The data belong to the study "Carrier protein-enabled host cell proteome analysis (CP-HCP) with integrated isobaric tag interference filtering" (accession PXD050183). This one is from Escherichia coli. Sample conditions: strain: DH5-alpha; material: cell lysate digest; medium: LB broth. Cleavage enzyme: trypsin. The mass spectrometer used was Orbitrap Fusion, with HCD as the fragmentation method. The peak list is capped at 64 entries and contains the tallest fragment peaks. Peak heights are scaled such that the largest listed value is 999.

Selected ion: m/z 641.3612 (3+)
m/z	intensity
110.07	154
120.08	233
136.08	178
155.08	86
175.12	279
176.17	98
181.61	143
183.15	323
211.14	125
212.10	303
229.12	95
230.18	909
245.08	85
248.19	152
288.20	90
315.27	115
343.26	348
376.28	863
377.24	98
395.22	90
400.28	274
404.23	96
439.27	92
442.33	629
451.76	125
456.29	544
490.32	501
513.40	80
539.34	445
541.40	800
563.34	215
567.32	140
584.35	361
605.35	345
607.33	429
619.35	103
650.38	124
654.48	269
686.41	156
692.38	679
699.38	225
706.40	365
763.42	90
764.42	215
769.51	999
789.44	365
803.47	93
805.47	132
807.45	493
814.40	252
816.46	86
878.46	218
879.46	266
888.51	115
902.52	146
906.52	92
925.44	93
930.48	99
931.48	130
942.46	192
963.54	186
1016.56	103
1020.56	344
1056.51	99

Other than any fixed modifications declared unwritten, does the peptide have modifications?
Yes. What should be reported: a TMT 6/10/11-plex tag on the N-terminus.

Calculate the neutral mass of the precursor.
The value is 1921.062 Da, the product of (m/z − 1.00728) and 3.

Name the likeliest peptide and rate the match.
[+229.1629]-LVVIDPNQDDQPALR, probability 0.99

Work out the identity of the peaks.
y1 175.12
y2 288.20
y4-NH3 439.27
y4 456.29
y5-NH3 567.32
y5 584.35
b4 654.48
y6 699.38
b5 769.51
y7 814.40
y8-NH3 925.44
y8 942.46
y9 1056.51

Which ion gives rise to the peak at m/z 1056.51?
mz=1056.51; ion=y9; description=the last 9 residues (NQDDQPALR), charge 1+

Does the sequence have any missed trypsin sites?
Zero missed sites.

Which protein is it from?
Universal stress protein E (uspE, P0AAC2), residues 8 to 22.

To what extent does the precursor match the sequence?
The error is +7.6 ppm relative to the theoretical m/z of 641.3563.